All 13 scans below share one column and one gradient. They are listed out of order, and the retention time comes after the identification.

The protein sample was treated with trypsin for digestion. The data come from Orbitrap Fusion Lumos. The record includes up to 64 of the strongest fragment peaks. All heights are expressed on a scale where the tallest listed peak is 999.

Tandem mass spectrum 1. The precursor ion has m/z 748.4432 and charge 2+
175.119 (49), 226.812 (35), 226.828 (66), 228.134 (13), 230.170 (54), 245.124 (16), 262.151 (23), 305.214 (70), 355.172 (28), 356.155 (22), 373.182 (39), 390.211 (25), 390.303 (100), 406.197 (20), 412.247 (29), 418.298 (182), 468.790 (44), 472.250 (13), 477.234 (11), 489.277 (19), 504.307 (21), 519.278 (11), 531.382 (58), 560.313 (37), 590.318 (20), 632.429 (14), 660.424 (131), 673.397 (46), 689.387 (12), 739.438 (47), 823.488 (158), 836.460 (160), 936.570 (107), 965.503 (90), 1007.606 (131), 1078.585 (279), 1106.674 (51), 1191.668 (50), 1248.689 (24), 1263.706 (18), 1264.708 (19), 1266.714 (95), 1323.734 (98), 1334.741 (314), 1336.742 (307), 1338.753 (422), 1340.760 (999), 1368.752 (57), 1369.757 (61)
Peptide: (+304.21)-ILEYLAVQSR
Conf.: 0.99
Assigned peaks: y(1) at 175.119, y(2)-NH3 at 245.124, y(2) at 262.151, intact tag at 305.214, y(3)-NH3 at 373.182, y(3) at 390.211, a(1) at 390.303, int(LEY) at 406.197, b(1) at 418.298, y(4)-NH3 at 472.250, int(EYLA) at 477.234, y(4) at 489.277, int(LEYL) at 519.278, b(2) at 531.382, y(5) at 560.313, a(3) at 632.429, b(3) at 660.424, y(6) at 673.397, precursor-H2O++ at 739.438, b(4) at 823.488, y(7) at 836.460, b(5) at 936.570, y(8) at 965.503, b(6) at 1007.606, y(9) at 1078.585, b(7) at 1106.674
Elution time: 85.2 minutes

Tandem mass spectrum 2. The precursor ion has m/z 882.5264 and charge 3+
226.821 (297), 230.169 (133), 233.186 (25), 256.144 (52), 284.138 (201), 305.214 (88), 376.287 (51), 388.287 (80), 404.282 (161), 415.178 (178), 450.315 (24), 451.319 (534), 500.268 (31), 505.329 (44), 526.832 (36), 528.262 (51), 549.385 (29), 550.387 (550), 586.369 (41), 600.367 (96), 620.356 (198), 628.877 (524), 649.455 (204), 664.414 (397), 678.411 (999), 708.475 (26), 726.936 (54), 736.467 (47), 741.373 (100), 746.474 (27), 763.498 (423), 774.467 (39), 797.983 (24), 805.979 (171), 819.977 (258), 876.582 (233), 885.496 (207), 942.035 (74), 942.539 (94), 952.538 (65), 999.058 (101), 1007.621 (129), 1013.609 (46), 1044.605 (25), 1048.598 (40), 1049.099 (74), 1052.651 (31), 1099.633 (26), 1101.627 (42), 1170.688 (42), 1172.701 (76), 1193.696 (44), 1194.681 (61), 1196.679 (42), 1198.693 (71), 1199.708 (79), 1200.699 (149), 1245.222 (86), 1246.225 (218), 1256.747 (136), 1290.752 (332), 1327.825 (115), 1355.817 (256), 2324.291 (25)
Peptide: (+304.21)-VTDK(+304.21)FGVPWMINVVK(+304.21)
Conf.: 0.99
Assigned peaks: int(PW-CO) at 256.144, int(PW) at 284.138, intact tag at 305.214, a(1) at 376.287, b(1) at 404.282, int(PWM) at 415.178, y(1) at 451.319, b(2) at 505.329, b(4)++ at 526.832, int(PWMI) at 528.262, y(2) at 550.387, b(5)++ at 600.367, b(3) at 620.356, b(6)++ at 628.877, y(3) at 649.455, b(7)++ at 678.411, b(8)++ at 726.936, int(K(+304.21)FGV) at 736.467, int(PWMINV) at 741.373, y(4)-NH3 at 746.474, y(4) at 763.498, b(9)++ at 819.977, y(5) at 876.582, b(10)++ at 885.496, b(11)++ at 942.035, b(11)++ 13C at 942.539, b(12)++ at 999.058, y(6) at 1007.621, y(12)++ at 1013.609, b(13)++ at 1048.598, b(13)++ 13C at 1049.099, b(4) at 1052.651, y(7) at 1193.696, b(6) at 1256.747, y(8) at 1290.752, a(7) at 1327.825, b(7) at 1355.817
Elution time: 88.6 minutes

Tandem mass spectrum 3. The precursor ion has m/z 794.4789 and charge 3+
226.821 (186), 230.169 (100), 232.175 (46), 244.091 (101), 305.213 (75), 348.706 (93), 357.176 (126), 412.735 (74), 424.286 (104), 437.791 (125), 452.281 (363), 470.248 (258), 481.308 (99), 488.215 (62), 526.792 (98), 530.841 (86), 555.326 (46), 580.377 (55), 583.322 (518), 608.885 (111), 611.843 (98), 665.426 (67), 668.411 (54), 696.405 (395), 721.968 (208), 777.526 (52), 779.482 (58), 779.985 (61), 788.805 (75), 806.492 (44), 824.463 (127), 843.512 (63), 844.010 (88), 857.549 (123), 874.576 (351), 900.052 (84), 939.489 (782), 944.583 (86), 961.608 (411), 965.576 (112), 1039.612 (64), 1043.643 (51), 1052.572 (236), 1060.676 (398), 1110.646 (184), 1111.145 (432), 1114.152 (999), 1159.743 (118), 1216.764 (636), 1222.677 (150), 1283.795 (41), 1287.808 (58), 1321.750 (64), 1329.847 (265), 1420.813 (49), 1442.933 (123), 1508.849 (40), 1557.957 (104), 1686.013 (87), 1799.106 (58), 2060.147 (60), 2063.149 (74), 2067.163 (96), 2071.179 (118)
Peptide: (+304.21)-FMLQDLLGVVSPGLK(+304.21)R
Conf.: 0.99
Assigned peaks: int(QD) at 244.091, intact tag at 305.213, int(LQD) at 357.176, a(1) at 424.286, y(5)++ at 437.791, b(1) at 452.281, y(6)++ at 481.308, int(MLQD) at 488.215, y(7)++ at 530.841, a(2) at 555.326, y(8)++ at 580.377, b(2) at 583.322, y(9)++ at 608.885, y(10)++ at 665.426, a(3) at 668.411, b(3) at 696.405, y(11)++ at 721.968, y(4) at 777.526, y(12)++ at 779.482, y(12)++ 13C at 779.985, precursor-NH3+++ at 788.805, b(4) at 824.463, y(13)++ at 843.512, y(13)++ 13C at 844.010, y(5)-NH3 at 857.549, y(5) at 874.576, y(14)++ at 900.052, b(5) at 939.489, y(6)-NH3 at 944.583, y(6) at 961.608, y(15)++ at 965.576, y(7)-NH3 at 1043.643, b(6) at 1052.572, y(7) at 1060.676, y(8) at 1159.743, y(9) at 1216.764, b(8) at 1222.677, b(9) at 1321.750, y(10) at 1329.847, b(10) at 1420.813, y(11) at 1442.933, y(12) at 1557.957, y(13) at 1686.013, y(14) at 1799.106
Elution time: 93.1 minutes

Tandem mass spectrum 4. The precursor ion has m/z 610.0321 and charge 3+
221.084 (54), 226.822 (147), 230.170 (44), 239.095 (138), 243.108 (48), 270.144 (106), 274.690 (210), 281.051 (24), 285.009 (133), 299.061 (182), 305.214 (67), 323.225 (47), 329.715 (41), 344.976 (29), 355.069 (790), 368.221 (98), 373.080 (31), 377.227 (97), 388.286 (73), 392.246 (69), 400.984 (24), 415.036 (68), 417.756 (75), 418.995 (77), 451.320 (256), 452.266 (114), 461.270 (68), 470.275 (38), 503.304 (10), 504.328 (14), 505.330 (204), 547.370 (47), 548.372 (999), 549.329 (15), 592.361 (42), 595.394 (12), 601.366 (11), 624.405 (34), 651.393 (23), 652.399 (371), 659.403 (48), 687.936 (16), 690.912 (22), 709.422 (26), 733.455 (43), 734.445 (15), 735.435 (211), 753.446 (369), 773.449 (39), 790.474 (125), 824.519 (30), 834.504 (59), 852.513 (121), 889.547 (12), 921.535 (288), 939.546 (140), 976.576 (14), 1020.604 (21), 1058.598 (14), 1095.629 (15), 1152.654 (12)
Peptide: (+304.21)-SLFTVSVGGQPK(+304.21)
Conf.: 0.99
Assigned peaks: int(GGQ) at 243.108, y(2)++ at 274.690, intact tag at 305.214, b(1) at 392.246, y(1) at 451.320, b(2) at 505.330, y(2) at 548.372, a(3) at 624.405, b(3) at 652.399, y(3)-NH3 at 659.403, y(4) at 733.455, b(4)-H2O at 735.435, b(4) at 753.446, y(5)-NH3 at 773.449, y(5) at 790.474, a(5) at 824.519, b(5)-H2O at 834.504, b(5) at 852.513, y(6) at 889.547, b(6)-H2O at 921.535, b(6) at 939.546, y(7) at 976.576, b(7)-H2O at 1020.604, b(8) at 1095.629, b(9) at 1152.654
Elution time: 74.3 minutes

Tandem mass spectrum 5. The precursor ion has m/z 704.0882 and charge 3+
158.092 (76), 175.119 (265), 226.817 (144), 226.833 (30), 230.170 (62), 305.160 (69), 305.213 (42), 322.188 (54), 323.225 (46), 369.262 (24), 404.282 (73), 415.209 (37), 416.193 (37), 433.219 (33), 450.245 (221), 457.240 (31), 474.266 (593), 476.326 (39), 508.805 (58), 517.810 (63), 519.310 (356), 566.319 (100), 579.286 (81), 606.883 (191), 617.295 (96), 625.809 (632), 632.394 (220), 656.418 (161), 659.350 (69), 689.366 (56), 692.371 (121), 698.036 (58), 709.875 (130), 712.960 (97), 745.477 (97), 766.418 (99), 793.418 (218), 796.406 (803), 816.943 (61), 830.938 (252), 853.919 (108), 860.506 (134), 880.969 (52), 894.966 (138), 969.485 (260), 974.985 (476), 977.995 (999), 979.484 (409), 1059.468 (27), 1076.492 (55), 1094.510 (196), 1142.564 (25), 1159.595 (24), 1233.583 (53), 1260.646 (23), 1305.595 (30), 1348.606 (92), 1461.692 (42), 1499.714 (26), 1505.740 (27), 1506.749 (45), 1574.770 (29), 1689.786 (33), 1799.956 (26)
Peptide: (+304.21)-K(+304.21)ITFNVIPDPTTR
Conf.: 0.99
Assigned peaks: y(1)-NH3 at 158.092, y(1) at 175.119, intact tag at 305.213, b(1)++ at 369.262, y(4)-NH3 at 457.240, y(4) at 474.266, b(3)++ at 476.326, b(5)++ at 606.883, b(6)++ at 656.418, b(7)++ at 712.960, y(10) at 1159.595, y(11) at 1260.646
Probable second peptide in the scan: (+304.21)-VDLLDRDGETLEQFR, charge 3, m/z 704.04; its peaks: y(2) at 322.188, y(3) at 450.245, b(2) at 519.310, y(4) at 579.286, b(3) at 632.394, y(5) at 692.371, b(4) at 745.477, y(6) at 793.418, b(5) at 860.506, y(8) at 979.484, y(9) at 1094.510
Elution time: 74.0 minutes

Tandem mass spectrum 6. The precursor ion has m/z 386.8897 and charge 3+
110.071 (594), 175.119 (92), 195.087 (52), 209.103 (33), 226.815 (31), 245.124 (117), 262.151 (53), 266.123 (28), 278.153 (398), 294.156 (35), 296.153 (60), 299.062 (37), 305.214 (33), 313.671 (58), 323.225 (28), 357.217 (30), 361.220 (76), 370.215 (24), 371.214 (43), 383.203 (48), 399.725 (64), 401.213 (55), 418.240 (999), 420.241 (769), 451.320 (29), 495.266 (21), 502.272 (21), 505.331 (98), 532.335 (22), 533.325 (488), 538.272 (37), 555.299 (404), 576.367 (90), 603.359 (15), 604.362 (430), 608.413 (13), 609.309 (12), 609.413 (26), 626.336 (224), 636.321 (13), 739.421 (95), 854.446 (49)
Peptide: (+304.21)-DIAHGVSR
Conf.: 0.99
Assigned peaks: imm. H at 110.071, y(1) at 175.119, int(HG) at 195.087, int(AH) at 209.103, y(2)-NH3 at 245.124, y(2) at 262.151, int(AHG) at 266.123, y(5)++ at 278.153, int(HGV) at 294.156, intact tag at 305.214, y(6)++ at 313.671, y(3) at 361.220, y(7)++ at 370.215, b(4)++ at 371.214, b(5)++ at 399.725, y(4)-NH3 at 401.213, y(4) at 418.240, b(1) at 420.241, a(2) at 505.331, b(2) at 533.325, y(5)-NH3 at 538.272, y(5) at 555.299, a(3) at 576.367, b(3) at 604.362, y(6)-NH3 at 609.309, y(6) at 626.336, y(7) at 739.421
Elution time: 32.3 minutes

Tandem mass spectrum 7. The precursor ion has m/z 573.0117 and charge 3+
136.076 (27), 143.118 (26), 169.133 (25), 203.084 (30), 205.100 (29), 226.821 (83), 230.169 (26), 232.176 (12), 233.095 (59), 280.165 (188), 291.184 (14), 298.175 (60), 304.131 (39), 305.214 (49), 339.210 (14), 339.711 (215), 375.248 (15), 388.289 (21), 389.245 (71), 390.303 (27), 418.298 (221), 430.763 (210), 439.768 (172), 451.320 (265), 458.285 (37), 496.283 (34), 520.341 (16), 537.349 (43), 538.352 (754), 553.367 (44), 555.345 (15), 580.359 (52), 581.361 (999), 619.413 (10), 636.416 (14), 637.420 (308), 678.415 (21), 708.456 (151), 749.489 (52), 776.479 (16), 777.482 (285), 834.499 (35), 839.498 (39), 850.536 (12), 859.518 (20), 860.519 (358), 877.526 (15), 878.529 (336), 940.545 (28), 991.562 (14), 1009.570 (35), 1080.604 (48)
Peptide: (+304.21)-LYPVTMAVSK(+304.21)
Conf.: 0.99
Assigned peaks: imm. Y at 136.076, int(MA) at 203.084, int(TM-CO) at 205.100, int(TM) at 233.095, int(PVT-H2O) at 280.165, int(PVT) at 298.175, int(TMA) at 304.131, intact tag at 305.214, a(1) at 390.303, b(1) at 418.298, y(1) at 451.320, y(2)-H2O at 520.341, y(2) at 538.352, a(2) at 553.367, b(2) at 581.361, y(3)-H2O at 619.413, y(3) at 637.420, b(3) at 678.415, y(4) at 708.456, a(4) at 749.489, b(4) at 777.482, y(5) at 839.498, a(5) at 850.536, b(5)-H2O at 860.519, b(5) at 878.529, y(6) at 940.545, b(6)-H2O at 991.562, b(6) at 1009.570, b(7) at 1080.604
Elution time: 76.6 minutes

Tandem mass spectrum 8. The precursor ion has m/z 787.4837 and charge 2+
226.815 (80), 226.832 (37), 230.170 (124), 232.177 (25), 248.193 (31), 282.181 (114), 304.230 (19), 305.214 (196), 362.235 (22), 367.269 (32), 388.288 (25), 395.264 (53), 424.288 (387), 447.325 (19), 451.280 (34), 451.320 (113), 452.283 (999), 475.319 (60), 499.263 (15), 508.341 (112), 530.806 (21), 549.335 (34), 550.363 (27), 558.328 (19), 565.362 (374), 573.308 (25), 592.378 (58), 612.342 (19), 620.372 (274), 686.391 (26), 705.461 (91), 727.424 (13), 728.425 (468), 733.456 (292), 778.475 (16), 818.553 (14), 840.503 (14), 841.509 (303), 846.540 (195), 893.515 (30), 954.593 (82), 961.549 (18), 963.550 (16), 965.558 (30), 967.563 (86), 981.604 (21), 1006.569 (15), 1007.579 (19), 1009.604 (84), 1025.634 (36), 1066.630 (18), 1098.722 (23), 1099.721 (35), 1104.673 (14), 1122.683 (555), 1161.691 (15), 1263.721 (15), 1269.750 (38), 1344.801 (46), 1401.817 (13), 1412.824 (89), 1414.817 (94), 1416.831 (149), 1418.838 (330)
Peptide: (+304.21)-FPAIIYGGK(+304.21)
Conf.: 0.99
Assigned peaks: int(PAI) at 282.181, intact tag at 305.214, int(PAII) at 395.264, a(1) at 424.288, y(1) at 451.320, b(1) at 452.283, y(2) at 508.341, b(2) at 549.335, int(PAIIY) at 558.328, y(3) at 565.362, a(3) at 592.378, b(3) at 620.372, a(4) at 705.461, y(4) at 728.425, b(4) at 733.456, precursor-H2O++ at 778.475, y(5) at 841.509, b(5) at 846.540, y(6) at 954.593, a(6) at 981.604, b(6) at 1009.604, y(7) at 1025.634, b(7) at 1066.630, y(8) at 1122.683
Elution time: 82.2 minutes

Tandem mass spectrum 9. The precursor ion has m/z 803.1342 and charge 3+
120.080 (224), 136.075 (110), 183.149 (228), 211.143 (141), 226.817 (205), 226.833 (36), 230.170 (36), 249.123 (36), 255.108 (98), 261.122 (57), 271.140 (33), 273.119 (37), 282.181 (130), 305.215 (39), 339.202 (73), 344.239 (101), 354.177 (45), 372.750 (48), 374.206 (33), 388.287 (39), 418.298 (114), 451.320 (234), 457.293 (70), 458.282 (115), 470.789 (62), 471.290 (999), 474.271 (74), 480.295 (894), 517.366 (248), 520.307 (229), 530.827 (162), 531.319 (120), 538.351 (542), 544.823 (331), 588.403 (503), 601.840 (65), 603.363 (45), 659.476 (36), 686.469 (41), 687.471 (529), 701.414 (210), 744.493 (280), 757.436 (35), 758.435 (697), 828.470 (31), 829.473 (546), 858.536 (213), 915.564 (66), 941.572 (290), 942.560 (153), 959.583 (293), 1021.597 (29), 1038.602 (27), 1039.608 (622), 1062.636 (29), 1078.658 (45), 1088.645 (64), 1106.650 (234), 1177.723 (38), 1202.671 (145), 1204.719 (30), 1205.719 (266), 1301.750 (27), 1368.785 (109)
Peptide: (+304.21)-LVAVGNTFVYPIAGYSK(+304.21)
Conf.: 0.99
Assigned peaks: imm. F at 120.080, imm. Y at 136.075, int(PI-CO) at 183.149, int(PI) at 211.143, int(TF) at 249.123, int(GNT-H2O) at 255.108, int(YP) at 261.122, int(VGN) at 271.140, int(GNT) at 273.119, int(PIA) at 282.181, intact tag at 305.215, int(PIAG) at 339.202, int(YPI) at 374.206, b(1) at 418.298, y(1) at 451.320, b(2) at 517.366, y(7)++ at 520.307, y(2) at 538.351, b(3) at 588.403, y(8)++ at 601.840, a(4) at 659.476, b(4) at 687.471, y(3) at 701.414, b(5) at 744.493, y(4) at 758.435, y(5) at 829.473, b(6) at 858.536, b(7)-H2O at 941.572, y(6) at 942.560, b(7) at 959.583, y(7)-H2O at 1021.597, y(7) at 1039.608, a(8) at 1078.658, b(8)-H2O at 1088.645, b(8) at 1106.650, a(9) at 1177.723, y(8) at 1202.671, b(9) at 1205.719, y(9) at 1301.750, b(10) at 1368.785
Elution time: 86.7 minutes

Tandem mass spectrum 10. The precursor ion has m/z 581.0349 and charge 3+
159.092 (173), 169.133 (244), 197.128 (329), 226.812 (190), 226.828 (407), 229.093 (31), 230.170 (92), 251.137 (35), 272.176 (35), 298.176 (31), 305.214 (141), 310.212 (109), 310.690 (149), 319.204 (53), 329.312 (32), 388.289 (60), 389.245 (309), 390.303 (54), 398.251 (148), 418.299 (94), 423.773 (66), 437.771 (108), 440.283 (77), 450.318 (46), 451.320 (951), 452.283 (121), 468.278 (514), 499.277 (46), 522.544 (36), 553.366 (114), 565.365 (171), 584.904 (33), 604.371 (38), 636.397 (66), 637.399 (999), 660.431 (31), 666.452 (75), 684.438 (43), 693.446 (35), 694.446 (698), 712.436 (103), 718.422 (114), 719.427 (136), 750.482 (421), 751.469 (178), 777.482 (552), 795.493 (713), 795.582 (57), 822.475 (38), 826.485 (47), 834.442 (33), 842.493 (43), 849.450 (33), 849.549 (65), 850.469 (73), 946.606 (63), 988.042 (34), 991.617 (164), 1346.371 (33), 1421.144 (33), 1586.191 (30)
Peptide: (+304.21)-YILTPVLWK(+304.21)
Conf.: 0.99
Assigned peaks: imm. W at 159.092, int(PV-CO) at 169.133, int(PV) at 197.128, int(TPV) at 298.176, intact tag at 305.214, int(PVL) at 310.212, y(2)-NH3++ at 310.690, y(2)++ at 319.204, a(1) at 440.283, y(1) at 451.320, b(1) at 468.278, a(2) at 553.366, y(2) at 637.399, a(3) at 666.452, b(3) at 694.446, y(3) at 750.482, b(4)-H2O at 777.482, b(4) at 795.493, y(4) at 849.549, y(5) at 946.606, b(6) at 991.617
Elution time: 90.0 minutes

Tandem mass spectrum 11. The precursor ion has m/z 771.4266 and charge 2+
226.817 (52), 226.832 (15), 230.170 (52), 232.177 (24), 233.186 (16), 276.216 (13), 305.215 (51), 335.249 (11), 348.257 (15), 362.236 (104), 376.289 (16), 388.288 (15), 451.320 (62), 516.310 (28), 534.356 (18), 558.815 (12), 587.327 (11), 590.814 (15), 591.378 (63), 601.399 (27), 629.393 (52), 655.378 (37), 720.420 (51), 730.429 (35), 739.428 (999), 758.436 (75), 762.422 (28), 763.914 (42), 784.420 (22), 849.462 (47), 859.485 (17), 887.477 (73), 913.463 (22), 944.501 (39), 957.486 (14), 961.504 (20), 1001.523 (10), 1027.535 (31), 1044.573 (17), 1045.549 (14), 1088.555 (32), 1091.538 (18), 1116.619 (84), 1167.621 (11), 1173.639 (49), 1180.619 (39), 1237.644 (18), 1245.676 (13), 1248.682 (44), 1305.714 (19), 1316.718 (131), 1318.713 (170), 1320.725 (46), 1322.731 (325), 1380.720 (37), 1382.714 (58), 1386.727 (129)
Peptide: (+304.21)-GPGLEEGM(+15.99)K(+304.21)
Conf.: 0.99
Assigned peaks: intact tag at 305.215, b(1) at 362.236, y(1) at 451.320, b(3) at 516.310, y(2)-CH4SO at 534.356, y(8)-CH4SO++ at 558.815, y(8)++ at 590.814, y(3)-CH4SO at 591.378, a(4) at 601.399, b(4) at 629.393, y(3) at 655.378, y(4)-CH4SO at 720.420, precursor-CH4SO++ at 739.428, b(5) at 758.436, precursor-H2O++ at 762.422, y(4) at 784.420, y(5)-CH4SO at 849.462, a(6) at 859.485, b(6) at 887.477, y(5) at 913.463, b(7) at 944.501, b(8)-CH4SO at 1027.535, b(8) at 1091.538, y(8)-CH4SO at 1116.619, y(8) at 1180.619
Elution time: 45.5 minutes

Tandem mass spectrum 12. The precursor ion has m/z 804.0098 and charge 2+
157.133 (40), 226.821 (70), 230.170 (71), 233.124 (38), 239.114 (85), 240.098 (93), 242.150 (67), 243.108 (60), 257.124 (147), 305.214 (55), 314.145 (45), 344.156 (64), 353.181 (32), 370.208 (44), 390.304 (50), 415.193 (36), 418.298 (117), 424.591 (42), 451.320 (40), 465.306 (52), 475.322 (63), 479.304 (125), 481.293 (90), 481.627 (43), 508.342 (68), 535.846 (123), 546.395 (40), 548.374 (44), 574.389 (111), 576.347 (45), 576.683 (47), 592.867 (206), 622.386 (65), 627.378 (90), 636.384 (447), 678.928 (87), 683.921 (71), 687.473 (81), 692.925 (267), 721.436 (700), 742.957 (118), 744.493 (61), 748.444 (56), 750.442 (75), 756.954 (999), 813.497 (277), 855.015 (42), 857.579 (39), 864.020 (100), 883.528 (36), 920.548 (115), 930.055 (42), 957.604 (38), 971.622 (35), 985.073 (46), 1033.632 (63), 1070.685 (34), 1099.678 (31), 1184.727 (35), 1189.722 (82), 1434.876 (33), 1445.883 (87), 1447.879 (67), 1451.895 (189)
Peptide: (+304.21)-IGVLGLNGAGK(+304.21)
Conf.: 0.99
Assigned peaks: intact tag at 305.214, a(1) at 390.304, b(1) at 418.298, y(1) at 451.320, b(2) at 475.322, y(2) at 508.342, a(3) at 546.395, b(3) at 574.389, b(4) at 687.473, b(5) at 744.493, y(5) at 750.442, b(6) at 857.579, y(7) at 920.548, b(7) at 971.622, y(8) at 1033.632, b(9) at 1099.678, y(10) at 1189.722
Elution time: 74.6 minutes

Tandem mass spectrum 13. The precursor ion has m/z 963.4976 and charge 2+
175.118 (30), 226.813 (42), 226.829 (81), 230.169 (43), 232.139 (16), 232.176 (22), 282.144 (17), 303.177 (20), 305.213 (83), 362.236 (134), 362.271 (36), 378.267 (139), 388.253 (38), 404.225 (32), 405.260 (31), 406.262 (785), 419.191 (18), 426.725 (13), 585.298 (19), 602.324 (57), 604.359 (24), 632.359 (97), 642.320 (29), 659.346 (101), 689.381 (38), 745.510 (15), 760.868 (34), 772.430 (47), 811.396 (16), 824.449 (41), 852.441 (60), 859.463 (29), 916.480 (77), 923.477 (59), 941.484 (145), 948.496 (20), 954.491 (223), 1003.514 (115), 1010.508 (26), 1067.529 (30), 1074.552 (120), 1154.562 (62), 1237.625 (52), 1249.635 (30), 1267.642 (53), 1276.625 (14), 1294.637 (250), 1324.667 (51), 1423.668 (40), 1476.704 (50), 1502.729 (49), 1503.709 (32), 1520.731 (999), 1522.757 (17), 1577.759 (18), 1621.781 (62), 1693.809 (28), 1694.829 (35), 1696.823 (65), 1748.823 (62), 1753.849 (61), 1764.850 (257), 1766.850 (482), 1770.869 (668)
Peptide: (+304.21)-TPEGYASGSLGPTTAGR
Conf.: 0.99
Assigned peaks: y(1) at 175.118, y(2) at 232.139, y(3) at 303.177, intact tag at 305.213, a(1) at 378.267, y(4) at 404.225, b(1) at 406.262, y(6)-NH3 at 585.298, y(6) at 602.324, a(3) at 604.359, b(3) at 632.359, y(7)-NH3 at 642.320, y(7) at 659.346, b(4) at 689.381, y(16)++ at 760.868, y(8) at 772.430, a(5) at 824.449, b(5) at 852.441, y(9) at 859.463, y(10) at 916.480, b(6) at 923.477, precursor-H2O++ at 954.491, y(11) at 1003.514, b(7) at 1010.508, b(8) at 1067.529, y(12) at 1074.552, b(9) at 1154.562, y(13) at 1237.625, b(10)-H2O at 1249.635, b(10) at 1267.642, y(14)-H2O at 1276.625, y(14) at 1294.637, b(11) at 1324.667, y(15) at 1423.668, y(16)-H2O at 1502.729, y(16)-NH3 at 1503.709, y(16) at 1520.731, b(13) at 1522.757
Elution time: 49.7 minutes